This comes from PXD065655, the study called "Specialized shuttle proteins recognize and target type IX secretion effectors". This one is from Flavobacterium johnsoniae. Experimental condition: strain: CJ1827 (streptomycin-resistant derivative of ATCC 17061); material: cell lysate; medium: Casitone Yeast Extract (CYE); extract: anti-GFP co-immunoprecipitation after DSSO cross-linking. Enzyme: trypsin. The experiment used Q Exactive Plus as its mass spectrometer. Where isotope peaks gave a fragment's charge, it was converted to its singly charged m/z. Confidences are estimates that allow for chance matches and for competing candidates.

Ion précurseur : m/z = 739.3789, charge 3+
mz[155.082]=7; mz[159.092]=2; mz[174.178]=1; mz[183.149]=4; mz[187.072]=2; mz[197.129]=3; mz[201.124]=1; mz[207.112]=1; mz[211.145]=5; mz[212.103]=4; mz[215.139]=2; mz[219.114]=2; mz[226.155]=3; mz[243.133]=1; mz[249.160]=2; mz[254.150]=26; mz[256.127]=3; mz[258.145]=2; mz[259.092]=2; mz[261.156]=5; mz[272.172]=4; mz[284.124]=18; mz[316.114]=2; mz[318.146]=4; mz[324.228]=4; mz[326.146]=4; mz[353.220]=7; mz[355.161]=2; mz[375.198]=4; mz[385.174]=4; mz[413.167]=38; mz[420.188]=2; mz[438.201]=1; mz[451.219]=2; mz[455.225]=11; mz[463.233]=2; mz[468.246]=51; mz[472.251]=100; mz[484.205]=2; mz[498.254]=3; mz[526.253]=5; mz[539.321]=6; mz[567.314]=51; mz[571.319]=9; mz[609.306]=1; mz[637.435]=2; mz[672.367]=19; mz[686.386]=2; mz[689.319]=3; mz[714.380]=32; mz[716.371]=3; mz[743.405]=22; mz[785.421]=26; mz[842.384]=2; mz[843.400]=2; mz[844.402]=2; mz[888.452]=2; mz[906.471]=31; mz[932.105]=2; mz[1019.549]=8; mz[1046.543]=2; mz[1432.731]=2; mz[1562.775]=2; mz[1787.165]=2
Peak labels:
ion	m/z
PG internal	155.082
GE internal	187.072
VP internal	197.129
TV internal	201.124
PN internal	212.103
EI-CO internal	215.139
FA internal	219.114
a2	226.155
EI internal	243.133
b2	254.150
EE internal	259.092
y2	261.156
PGE internal	284.124
GEE internal	316.114
PNN internal	326.146
b3	353.220
APGE internal	355.161
y3	375.198
PGEE internal	413.167
b4-NH3	451.219
y4-NH3	455.225
b4	468.246
y4	472.251
PGEEI internal	526.253
a5	539.321
b5	567.314
y5	571.319
y6	672.367
a6	686.386
PGEEIY internal	689.319
b6	714.380
y7	743.405
b7	785.421
y8-H2O	888.452
y8	906.471
y9	1019.549
What it could be: {"(+26)-INVDVFAPGEEIYATVPNNK": "90%"}
PTMs: an acetaldehyde adduct on the N-terminus
Theoretical neutral mass: 2215.1161 Da
Mass error: -0.6 ppm
Share of listed intensity explained: 88%
Bond coverage: 14 of 19
Residues whose order the peaks leave open: I1-N2, P8-E11, N19-K20